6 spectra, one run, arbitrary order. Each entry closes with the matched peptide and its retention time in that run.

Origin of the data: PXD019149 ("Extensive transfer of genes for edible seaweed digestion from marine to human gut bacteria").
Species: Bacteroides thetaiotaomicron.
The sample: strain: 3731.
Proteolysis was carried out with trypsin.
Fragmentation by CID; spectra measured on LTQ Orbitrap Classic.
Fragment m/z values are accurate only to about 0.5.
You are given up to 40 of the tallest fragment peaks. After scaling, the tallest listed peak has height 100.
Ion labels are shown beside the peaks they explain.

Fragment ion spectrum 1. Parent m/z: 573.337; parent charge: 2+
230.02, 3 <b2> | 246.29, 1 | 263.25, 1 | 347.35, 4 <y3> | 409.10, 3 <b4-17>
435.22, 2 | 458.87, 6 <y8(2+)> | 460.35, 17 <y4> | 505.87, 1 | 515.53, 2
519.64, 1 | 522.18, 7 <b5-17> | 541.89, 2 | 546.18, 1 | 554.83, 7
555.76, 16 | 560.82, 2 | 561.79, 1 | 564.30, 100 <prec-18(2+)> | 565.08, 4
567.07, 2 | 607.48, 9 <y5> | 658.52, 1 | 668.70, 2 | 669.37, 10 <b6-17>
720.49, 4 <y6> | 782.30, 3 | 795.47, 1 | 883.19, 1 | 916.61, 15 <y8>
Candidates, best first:
#1 QTPVLFLTAR (prob. 99%)
RT: 59.3 min

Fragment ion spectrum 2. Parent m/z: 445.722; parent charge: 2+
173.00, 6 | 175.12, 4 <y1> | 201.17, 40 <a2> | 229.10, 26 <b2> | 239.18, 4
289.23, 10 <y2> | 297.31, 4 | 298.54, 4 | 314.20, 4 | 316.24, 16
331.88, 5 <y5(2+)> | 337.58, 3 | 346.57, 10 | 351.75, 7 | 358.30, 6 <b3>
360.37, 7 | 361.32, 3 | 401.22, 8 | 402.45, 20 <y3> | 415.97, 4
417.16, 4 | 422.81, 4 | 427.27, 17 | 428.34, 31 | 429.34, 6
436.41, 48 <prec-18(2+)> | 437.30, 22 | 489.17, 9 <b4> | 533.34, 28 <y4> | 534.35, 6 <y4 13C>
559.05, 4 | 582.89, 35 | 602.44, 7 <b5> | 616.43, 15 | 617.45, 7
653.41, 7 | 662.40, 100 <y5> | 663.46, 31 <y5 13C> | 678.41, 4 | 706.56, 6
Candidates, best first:
#1 DIEMINR (prob. 98%)
RT: 37.2 min

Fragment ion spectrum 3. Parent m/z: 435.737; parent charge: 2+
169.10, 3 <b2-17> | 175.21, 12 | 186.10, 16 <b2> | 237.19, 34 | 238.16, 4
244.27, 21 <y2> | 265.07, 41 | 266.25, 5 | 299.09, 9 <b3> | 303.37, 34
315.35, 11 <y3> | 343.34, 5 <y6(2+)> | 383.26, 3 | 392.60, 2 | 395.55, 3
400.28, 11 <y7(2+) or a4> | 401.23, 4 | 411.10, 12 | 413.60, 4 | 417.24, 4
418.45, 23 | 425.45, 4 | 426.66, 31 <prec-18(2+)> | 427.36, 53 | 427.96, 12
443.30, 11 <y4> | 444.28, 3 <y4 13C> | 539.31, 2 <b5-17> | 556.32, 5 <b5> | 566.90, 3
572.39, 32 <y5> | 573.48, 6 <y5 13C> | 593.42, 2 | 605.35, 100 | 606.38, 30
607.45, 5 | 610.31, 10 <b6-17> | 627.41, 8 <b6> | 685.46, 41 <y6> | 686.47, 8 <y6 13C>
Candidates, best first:
#1 ANLEQAPK (prob. 99%)
RT: 13.2 min

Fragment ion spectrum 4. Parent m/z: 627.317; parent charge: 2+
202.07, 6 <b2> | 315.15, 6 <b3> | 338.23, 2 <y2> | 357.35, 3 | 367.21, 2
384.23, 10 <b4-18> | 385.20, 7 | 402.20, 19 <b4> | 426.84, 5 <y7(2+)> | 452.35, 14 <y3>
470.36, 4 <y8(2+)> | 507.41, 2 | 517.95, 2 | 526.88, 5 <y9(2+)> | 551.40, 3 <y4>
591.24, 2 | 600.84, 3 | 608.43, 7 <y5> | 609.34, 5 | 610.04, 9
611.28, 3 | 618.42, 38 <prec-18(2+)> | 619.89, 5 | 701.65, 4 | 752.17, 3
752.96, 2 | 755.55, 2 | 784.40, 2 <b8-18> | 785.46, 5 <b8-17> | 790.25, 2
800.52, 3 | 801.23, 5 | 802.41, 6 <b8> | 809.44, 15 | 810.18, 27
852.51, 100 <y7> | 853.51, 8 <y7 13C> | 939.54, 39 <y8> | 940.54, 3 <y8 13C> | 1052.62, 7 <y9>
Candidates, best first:
#1 SNLSPFGVNYR (prob. 99%)
RT: 51.2 min

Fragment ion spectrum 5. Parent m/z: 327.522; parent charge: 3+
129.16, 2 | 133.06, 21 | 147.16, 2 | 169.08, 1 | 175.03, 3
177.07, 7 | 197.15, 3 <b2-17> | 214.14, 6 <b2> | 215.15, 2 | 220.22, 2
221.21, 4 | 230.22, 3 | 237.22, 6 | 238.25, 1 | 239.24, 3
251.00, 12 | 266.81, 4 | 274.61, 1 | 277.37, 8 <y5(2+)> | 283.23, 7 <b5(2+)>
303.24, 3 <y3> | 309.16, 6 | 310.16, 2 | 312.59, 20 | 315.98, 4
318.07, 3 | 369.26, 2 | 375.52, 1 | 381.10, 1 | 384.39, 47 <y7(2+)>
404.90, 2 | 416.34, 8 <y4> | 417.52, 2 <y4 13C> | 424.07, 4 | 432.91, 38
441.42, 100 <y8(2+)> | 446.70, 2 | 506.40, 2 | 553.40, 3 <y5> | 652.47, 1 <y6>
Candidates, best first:
#1 VNDVHLGVK (prob. 99%)
RT: 28.1 min

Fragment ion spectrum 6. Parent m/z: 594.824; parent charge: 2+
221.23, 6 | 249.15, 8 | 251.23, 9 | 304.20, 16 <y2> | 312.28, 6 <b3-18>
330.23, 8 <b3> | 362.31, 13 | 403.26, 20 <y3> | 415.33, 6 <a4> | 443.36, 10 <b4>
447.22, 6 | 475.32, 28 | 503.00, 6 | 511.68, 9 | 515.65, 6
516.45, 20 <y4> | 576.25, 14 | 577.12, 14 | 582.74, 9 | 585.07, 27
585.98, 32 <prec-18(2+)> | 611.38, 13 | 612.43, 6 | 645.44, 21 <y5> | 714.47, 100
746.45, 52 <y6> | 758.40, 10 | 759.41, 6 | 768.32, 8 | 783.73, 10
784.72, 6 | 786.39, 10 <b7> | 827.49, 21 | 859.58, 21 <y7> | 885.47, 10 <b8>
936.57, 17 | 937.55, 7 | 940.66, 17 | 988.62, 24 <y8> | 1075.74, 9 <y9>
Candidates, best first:
#1 ISEITELVER (prob. 99%)
RT: 54.6 min